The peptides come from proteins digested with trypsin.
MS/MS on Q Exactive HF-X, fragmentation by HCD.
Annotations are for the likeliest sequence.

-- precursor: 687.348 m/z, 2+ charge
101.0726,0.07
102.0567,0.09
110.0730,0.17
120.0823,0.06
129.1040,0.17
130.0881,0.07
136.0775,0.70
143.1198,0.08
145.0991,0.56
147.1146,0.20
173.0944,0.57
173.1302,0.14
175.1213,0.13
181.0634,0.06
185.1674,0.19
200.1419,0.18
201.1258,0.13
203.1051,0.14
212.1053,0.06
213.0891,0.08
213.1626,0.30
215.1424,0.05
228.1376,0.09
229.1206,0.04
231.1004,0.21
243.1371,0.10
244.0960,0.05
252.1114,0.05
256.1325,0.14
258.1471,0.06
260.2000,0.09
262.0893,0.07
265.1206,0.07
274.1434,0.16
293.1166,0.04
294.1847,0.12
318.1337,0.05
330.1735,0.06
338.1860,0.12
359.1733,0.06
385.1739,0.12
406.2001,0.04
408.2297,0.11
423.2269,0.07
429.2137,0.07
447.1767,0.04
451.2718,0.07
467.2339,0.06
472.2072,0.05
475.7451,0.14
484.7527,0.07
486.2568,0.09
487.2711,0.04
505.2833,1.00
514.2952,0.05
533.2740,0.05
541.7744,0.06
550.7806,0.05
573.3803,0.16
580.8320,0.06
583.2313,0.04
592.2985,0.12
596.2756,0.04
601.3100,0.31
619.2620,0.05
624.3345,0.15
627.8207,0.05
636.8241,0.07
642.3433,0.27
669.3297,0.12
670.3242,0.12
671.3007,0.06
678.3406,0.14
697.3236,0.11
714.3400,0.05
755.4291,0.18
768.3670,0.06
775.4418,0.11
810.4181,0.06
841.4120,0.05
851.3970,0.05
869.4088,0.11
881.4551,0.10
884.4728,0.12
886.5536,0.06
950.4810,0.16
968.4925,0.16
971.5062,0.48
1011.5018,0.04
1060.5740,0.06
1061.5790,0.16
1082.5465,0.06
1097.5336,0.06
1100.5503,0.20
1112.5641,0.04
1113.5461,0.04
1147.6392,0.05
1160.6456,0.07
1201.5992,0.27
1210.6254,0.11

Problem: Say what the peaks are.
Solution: 147.1146 [y1]; 294.1847 [y2]; 408.2297 [y3]; 505.2833 [y4]; 642.3433 [y5]; 755.4291 [y6]; 884.4728 [y7]; 971.5062 [y8]; 486.2568 [y8++]; 1100.5503 [y9]; 550.7806 [y9++]; 1201.5992 [y10]; 636.8241 [y11++]; 173.0944 [b2]; 274.1434 [b3]; 619.2620 [b6]; 869.4088 [b8]; 129.1040 [y1-H2O]; 130.0881 [y1-NH3]; 487.2711 [y4-H2O]; 1082.5465 [y9-H2O]; 541.7744 [y9-H2O++]; 592.2985 [y10-H2O++]; 627.8207 [y11-H2O++]; 256.1325 [b3-H2O]; 385.1739 [b4-H2O]; 472.2072 [b5-H2O]; 714.3400 [b7-H2O]; 851.3970 [b8-H2O]; 145.0991 [a2]; 841.4120 [a8]; 678.3406 [precursor-H2O++]; 203.1051 [TE-CO internal]; 212.1053 [PN internal]; 213.0891 [TE-H2O internal]; 215.1424 [EI-CO internal]; 231.1004 [TE internal]; 243.1371 [EI internal]; 318.1337 [TES internal]; 359.1733 [PNF internal]; 447.1767 [TESE internal]; 467.2339 [SEIH internal]; 102.0567 [imm E]; 110.0730 [imm H]; 120.0823 [imm F]

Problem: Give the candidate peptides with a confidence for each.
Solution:
1) TATESEIHPNFK (near certain, 99%)

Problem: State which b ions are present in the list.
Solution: b2, b3, b6 and b8.

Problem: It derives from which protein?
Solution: Probable nitronate monooxygenase (KII88_02130, A0AB35FXT4, Leuconostoc gelidum), residues 200 to 211; number of other genes with the same peptide: 1.

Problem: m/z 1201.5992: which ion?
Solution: m/z 1201.5992: y10, the last 10 residues (TESEIHPNFK), charge 1+.